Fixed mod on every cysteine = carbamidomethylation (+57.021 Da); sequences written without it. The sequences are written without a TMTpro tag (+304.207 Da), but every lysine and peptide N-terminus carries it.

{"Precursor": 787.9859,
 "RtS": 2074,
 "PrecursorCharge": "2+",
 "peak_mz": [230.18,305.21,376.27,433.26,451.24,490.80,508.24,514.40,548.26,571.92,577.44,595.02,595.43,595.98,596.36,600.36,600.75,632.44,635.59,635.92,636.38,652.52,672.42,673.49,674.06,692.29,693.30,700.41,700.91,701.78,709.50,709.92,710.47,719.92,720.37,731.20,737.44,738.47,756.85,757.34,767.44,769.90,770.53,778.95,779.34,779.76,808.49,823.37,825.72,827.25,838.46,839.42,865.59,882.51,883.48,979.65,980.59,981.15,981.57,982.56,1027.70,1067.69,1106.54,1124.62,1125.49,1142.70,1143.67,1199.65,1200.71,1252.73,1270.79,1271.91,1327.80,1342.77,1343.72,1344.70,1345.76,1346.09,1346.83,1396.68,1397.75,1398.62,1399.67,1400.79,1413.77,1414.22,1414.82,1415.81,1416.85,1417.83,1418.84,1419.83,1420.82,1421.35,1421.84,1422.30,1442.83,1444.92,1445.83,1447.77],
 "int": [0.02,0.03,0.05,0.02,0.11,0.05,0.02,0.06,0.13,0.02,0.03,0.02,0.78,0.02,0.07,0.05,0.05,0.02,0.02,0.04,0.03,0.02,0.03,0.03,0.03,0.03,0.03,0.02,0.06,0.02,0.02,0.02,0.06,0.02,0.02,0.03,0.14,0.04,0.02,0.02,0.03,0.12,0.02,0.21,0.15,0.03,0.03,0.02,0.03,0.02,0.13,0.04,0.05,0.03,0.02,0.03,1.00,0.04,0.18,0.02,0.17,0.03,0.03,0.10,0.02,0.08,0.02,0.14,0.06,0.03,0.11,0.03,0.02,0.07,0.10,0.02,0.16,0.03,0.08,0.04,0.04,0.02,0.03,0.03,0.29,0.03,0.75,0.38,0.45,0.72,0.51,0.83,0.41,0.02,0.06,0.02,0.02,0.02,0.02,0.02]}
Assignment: AGKDSGK
Probability correct: 65%
Next best: KAGDGSK 30%
The evidence is split between these peptides.
What each peak is (best match): 376.27 (b1+), 451.24 (y1+), 508.24 (y2+), 595.43 (y3+), 600.36 (y6++), 692.29 (y4-H2O+), 710.47 (y4+), 778.95 (precursor-H2O++), 865.59 (b3+), 980.59 (b4+), 1067.69 (b5+), 1106.54 (b6-H2O+), 1124.62 (b6+), 1125.49 (b6+ isotope), 1142.70 (y5+), 1143.67 (y5+ isotope), 1199.65 (y6+), 1200.71 (y6+ isotope)

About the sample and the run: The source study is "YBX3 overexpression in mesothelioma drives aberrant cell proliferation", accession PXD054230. Sample source (organism): Homo sapiens. Sample conditions: material: cultured cells; mixed conditions: mesothelioma patient-derived cell lines 7T, 8T, 13T and healthy primary control cells. Cleavage enzyme: trypsin. Acquisition: CID on Orbitrap Fusion Lumos. Fragment m/z values are accurate only to about 0.5.